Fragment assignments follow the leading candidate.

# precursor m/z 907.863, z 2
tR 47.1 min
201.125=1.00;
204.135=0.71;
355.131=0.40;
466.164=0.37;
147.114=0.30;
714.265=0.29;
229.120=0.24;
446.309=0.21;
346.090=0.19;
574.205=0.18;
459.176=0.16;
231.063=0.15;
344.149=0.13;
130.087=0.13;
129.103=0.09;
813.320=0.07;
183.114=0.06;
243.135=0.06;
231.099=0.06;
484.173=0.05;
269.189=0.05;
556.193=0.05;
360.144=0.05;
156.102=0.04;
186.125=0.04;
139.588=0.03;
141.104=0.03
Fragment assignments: 147.114 -> y1 +K; 204.135 -> y2 +G; 355.131 -> y3 +C(+47.98); 484.173 -> y4 +E; 714.265 -> y6 +TE; 229.120 -> b2 +DI; 344.149 -> b3 +D; 459.176 -> b4 +D; 574.205 -> b5 +D; 129.103 -> y1-H2O; 130.087 -> y1-NH3; 186.125 -> y2-H2O; 466.164 -> y4-H2O; 556.193 -> b5-H2O; 201.125 -> a2; 231.063 -> DD internal; 231.099 -> TE internal; 243.135 -> LE internal; 346.090 -> DDD internal; 360.144 -> TEE internal
Best candidate: DIDDDLEGEVTEEC(+47.98)GK
P(correct): 90%
Competing matches: n/a
Modifications: trioxidation on C14; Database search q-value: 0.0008; Protein: Poly(U)-binding-splicing factor PUF60 (PUF60, Q9UHX1); Protein's organism: Homo sapiens; Neutral mass: 1813.711 Da; Residues the ladder does not order: D1-I2, L6-V10, T11-E12

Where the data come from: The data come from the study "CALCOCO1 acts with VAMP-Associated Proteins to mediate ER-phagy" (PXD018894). Taxon: Homo sapiens. Experimental condition: strain: Flp-In T-REx HEK293; material: cell lysate; genotype: stable expression of EGFP-CALCOCO1; treatment: bait: EGFP-CALCOCO1; extract: GFP immunoprecipitate. Proteins were subjected to digestion with trypsin. The instrument was Q Exactive, and the fragmentation method was HCD.